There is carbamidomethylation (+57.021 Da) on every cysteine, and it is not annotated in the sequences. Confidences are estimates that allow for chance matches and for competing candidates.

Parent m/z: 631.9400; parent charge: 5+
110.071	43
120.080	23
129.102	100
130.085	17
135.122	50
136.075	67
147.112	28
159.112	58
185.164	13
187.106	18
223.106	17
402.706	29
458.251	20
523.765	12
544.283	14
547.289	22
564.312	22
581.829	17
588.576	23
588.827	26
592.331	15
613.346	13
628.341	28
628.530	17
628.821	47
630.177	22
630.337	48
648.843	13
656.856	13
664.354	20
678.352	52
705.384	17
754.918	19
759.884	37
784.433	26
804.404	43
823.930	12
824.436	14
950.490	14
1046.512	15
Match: RSRKESYSVYVYKVLKQVHPDTGISSK selected as M+1
Probability correct: 0.90
PTMs: none
Elemental formula: C141H228N40O42
Identified fragments:
y1	147.112
y6	592.331
y8	804.404
y8++	402.706
y12++	648.843
y13++	705.384
y14++	754.918
b9++	547.289
b10++	628.821
b11++	678.352
b12++	759.884
b13++	823.930
b19+++	784.433
y1-H2O	129.102
y1-NH3	130.085
parent-NH3^5	628.341
int(SV-CO)	159.112
int(SV)	187.106
imm. H	110.071
imm. Y	136.075
b13++ isotope	824.436

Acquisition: Sample from Homo sapiens. The protease here was trypsin. Tandem mass spectra were obtained by HCD.